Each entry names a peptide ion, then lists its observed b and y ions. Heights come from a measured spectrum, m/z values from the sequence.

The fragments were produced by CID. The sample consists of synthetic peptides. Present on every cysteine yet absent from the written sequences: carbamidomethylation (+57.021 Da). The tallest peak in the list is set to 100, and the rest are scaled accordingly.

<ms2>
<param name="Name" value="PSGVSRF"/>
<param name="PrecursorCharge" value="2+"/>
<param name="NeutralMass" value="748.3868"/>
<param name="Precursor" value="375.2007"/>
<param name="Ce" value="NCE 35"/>
<mz>565.309 652.341 185.092 409.219 341.182 292.661 508.288 166.086 242.114 254.648 584.315 283.158 322.187 326.674</mz>
<i>100 74 30 28 10 9 8 6 4 3 3 2 2 2</i>
<ion>"y5" "y6" "b2" "y3" "b4" "b6++" "y4" "y1" "b3" "y4++" "b6" "y5++" "y2" "y6++"</ion>
</ms2>

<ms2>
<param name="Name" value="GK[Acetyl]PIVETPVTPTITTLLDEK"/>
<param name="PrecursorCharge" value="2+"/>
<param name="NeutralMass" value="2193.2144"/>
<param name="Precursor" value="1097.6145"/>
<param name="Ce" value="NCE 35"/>
<mz>1427.799 984.051 1528.847 1130.630 1064.599 767.430 1657.889 1231.678 1756.958 819.446 537.340 666.382 963.551 1069.104 504.266 1375.783 718.398 1033.578 1967.095 391.182 438.271 932.530 1330.746 1690.963 1804.047 617.350 764.927 845.985 864.483 902.527 1024.562 1919.074 738.919 878.983 935.525 960.040 1262.699 1476.831 1577.879</mz>
<i>100 82 32 24 23 21 21 15 11 10 8 8 7 7 5 5 4 4 4 3 3 3 3 3 3 2 2 2 2 2 2 2 1 1 1 1 1 1 1</i>
<ion>"y13" "y18++" "y14" "y10" "b10" "b7" "y15" "y11" "y16" "y7" "b5" "b6" "b9" "y19++" "y4" "b13" "y6" "y9" "y18" "y3" "b4" "y8" "y12" "b16" "b17" "y5" "y14++" "b16++" "b8" "b17++" "b19++" "b18" "b14++" "y16++" "y17++" "b18++" "b12" "b14" "b15"</ion>
</ms2>

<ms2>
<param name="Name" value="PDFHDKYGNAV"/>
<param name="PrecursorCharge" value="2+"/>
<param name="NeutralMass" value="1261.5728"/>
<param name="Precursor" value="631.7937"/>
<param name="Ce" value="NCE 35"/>
<mz>525.754 573.254 766.373 497.214 903.432 612.241 583.267 537.736 651.346 452.220 740.336 1050.500 213.087 523.251 360.188 480.714 960.421 1074.464</mz>
<i>100 51 34 24 24 20 17 15 14 13 10 10 7 7 6 4 4 3</i>
<ion>"y9++" "b10++" "y7" "b4" "y8" "b5" "y10++" "b9++" "y6" "y8++" "b6" "y9" "b2" "y5" "y4" "b8++" "b8" "b9"</ion>
</ms2>

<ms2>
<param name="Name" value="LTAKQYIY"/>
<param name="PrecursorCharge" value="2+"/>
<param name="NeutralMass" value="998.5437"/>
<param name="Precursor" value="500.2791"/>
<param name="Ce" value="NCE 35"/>
<mz>818.477 182.081 409.742 705.393 785.419 295.165 215.139 353.200 542.330 714.382 886.467</mz>
<i>100 43 34 25 17 10 6 4 2 2 2</i>
<ion>"b7" "y1" "b7++" "b6" "y6" "y2" "b2" "b6++" "b5" "y5" "y7"</ion>
</ms2>

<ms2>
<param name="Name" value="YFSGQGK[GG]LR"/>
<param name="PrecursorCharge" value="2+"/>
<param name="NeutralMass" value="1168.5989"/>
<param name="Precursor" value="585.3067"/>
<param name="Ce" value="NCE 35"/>
<mz>859.474 430.241 772.442 311.139 503.775 288.203 715.421 398.171 530.341 882.410 995.495 587.362 175.119 358.214 386.725 455.193 1006.543 640.273</mz>
<i>100 39 29 24 13 12 11 10 8 7 7 6 3 2 2 2 2 1</i>
<ion>"y7" "y7++" "y6" "b2" "y8++" "y2" "y5" "b3" "y3" "b7" "b8" "y4" "y1" "y5++" "y6++" "b4" "y8" "b6"</ion>
</ms2>

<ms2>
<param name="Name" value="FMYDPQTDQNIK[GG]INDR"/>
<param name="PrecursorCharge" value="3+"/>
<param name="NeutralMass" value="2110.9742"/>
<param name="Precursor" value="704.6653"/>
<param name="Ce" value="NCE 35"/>
<mz>778.395 917.440 835.908 557.206 279.116 982.960 517.273 557.802 759.411 404.189 442.180 615.315 665.839 202.598 654.259 782.318 380.209 436.751 729.868 798.362 854.904 883.365 493.773 872.495 969.439 986.538 998.392 1114.596 259.140 1126.451 1240.494</mz>
<i>100 86 28 20 15 11 10 10 9 6 6 6 6 5 5 4 3 3 3 3 3 3 2 2 2 2 2 2 1 1 1</i>
<ion>"y12++" "y14++" "y13++" "b4" "b2" "y15++" "y4" "y8++" "y5" "y3" "b3" "y9++" "y10++" "y3++" "b5" "b6" "y5++" "y6++" "y11++" "b12++" "b13++" "b7" "y7++" "y6" "b15++" "y7" "b8" "y8" "y4++" "b9" "b10"</ion>
</ms2>

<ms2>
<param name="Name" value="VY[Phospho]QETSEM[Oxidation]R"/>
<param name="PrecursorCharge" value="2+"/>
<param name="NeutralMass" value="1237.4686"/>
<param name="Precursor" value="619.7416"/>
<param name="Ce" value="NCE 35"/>
<mz>896.378 639.277 538.229 343.105 570.207 600.207 768.319 471.164 451.197 1139.407 701.254 322.154 1064.364 917.329 788.286 320.142 175.119 269.618</mz>
<i>100 71 69 61 59 57 51 35 19 19 18 14 14 10 7 5 3 3</i>
<ion>"y7" "y5" "y4" "b2" "y8++" "b4" "y6" "b3" "y3" "y8" "b5" "y2" "b8" "b7" "b6" "y5++" "y1" "y4++"</ion>
</ms2>

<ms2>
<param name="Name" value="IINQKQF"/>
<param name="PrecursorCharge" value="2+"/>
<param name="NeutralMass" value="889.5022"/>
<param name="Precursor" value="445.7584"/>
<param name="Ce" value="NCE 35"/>
<mz>664.341 227.175 725.430 166.086 363.219 422.240 597.372 341.218 550.298 777.425 332.674 389.216 294.145 469.277 275.653</mz>
<i>100 32 25 17 17 13 7 6 6 6 5 5 3 3 2</i>
<ion>"y5" "b2" "b6" "y1" "b6++" "y3" "b5" "b3" "y4" "y6" "y5++" "y6++" "y2" "b4" "y4++"</ion>
</ms2>

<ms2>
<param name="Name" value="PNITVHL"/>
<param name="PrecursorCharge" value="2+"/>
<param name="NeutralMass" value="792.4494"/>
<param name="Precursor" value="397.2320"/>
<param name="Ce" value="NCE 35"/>
<mz>331.685 582.361 212.103 469.277 696.404 325.187 269.161 662.362 368.229 525.303 348.706 132.102 426.235 235.142</mz>
<i>100 73 59 46 34 28 26 18 16 12 8 7 5 3</i>
<ion>"b6++" "y5" "b2" "y4" "y6" "b3" "y2" "b6" "y3" "b5" "y6++" "y1" "b4" "y4++"</ion>
</ms2>

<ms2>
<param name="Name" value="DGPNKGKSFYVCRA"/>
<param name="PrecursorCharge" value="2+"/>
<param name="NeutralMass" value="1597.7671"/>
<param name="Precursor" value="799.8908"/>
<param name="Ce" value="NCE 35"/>
<mz>742.377 1087.535 902.419 755.367 713.867 1030.514 505.255 608.319 668.318 697.363 815.387 406.187 569.268 1215.630 512.246 665.340 1193.595</mz>
<i>100 21 12 10 7 4 3 3 3 3 3 2 2 2 1 1 1</i>
<ion>"y13++" "y9" "y7" "b13++" "y12++" "y8" "y4" "y10++" "y5" "b7" "y6" "y3" "b6" "y10" "b5" "y11++" "b11"</ion>
</ms2>

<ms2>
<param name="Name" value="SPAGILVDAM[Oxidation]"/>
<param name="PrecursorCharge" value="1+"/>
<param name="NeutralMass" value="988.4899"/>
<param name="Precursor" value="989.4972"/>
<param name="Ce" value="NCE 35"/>
<mz>638.387 753.414 824.451 539.319 564.270 426.235 734.375 805.412 451.186 352.117 677.354 902.465 313.151</mz>
<i>100 88 80 59 29 25 18 12 9 5 4 4 3</i>
<ion>"b7" "b8" "b9" "b6" "y5" "b5" "y7" "y8" "y4" "y3" "y6" "y9" "b4"</ion>
</ms2>